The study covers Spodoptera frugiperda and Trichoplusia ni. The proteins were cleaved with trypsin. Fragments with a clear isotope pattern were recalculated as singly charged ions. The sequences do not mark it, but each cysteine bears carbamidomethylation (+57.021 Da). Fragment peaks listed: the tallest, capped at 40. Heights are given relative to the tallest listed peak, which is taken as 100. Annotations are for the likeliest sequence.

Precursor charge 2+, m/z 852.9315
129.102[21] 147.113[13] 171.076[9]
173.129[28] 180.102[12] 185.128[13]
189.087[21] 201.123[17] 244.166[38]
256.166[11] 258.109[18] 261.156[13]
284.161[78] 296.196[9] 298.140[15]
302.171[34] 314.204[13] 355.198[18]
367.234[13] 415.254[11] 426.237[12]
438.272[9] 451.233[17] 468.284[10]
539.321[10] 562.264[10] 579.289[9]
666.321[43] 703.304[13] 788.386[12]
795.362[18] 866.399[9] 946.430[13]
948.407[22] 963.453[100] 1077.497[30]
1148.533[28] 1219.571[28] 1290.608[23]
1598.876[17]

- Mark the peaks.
  147.113 → y1
261.156 → y2
451.233 → y3
579.289 → y4
666.321 → y5
795.362 → y6
866.399 → y7
963.453 → y8
1077.497 → y9
1148.533 → y10
1219.571 → y11
1290.608 → y12
189.087 → b2
302.171 → b3
415.254 → b4
129.102 → y1-H2O
562.264 → y4-NH3
946.430 → y8-NH3
171.076 → b2-H2O
284.161 → b3-H2O
468.284 → b5-H2O
539.321 → b6-H2O
173.129 → SI-CO internal
185.128 → LA internal
201.123 → SI internal
256.166 → LAA internal
298.140 → PAE internal
703.304 → PAESQW(+3.99) internal

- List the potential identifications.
  1. TSILAAANPAESQW(+3.99)NK (90%)

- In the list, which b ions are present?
  b2, b3 and b4.

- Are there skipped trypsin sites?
  Missed cleavages: none.

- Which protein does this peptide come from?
  DNA replication licensing factor MCM4 (LOC118266401, A0A9R0DQ08, Spodoptera frugiperda), residues 607 to 622 (not unique: other genes encoding it, 2).